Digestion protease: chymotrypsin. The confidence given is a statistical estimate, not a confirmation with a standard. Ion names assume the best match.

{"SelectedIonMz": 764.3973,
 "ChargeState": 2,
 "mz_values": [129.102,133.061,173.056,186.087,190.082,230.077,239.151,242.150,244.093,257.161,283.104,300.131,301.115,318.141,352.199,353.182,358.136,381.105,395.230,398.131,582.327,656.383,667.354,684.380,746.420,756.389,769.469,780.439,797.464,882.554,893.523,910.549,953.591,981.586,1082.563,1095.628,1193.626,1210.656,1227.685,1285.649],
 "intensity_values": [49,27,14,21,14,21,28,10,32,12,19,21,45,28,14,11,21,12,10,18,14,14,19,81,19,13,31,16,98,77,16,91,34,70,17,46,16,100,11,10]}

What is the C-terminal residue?
It is asparagine (N).

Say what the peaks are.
{"y(1) +N": 133.061, "y(2) +G": 190.082, "y(3) +Q": 318.141, "y(12)": 1285.649, "b(6)": 684.380, "b(7) +I": 797.464, "b(8) +I": 910.549, "b(9) +A": 981.586, "b(10) +N": 1095.628, "b(11) +D": 1210.656, "y(2)-NH3": 173.056, "y(3)-H2O": 300.131, "y(3)-NH3": 301.115, "b(6)-NH3": 667.354, "b(7)-NH3": 780.439, "b(8)-NH3": 893.523, "b(11)-NH3": 1193.626, "a(6)": 656.383, "a(7)": 769.469, "a(8)": 882.554, "a(9)": 953.591, "internal AN": 186.087, "internal ND": 230.077, "internal DQ": 244.093, "internal NDQ": 358.136}

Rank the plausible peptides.
KNGRVEIIANDQGN (99%)

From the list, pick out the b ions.
b6, b7, b8, b9, b10 and b11.

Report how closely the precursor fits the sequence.
From the calculated m/z, 764.3973, an error of 0.0 ppm follows.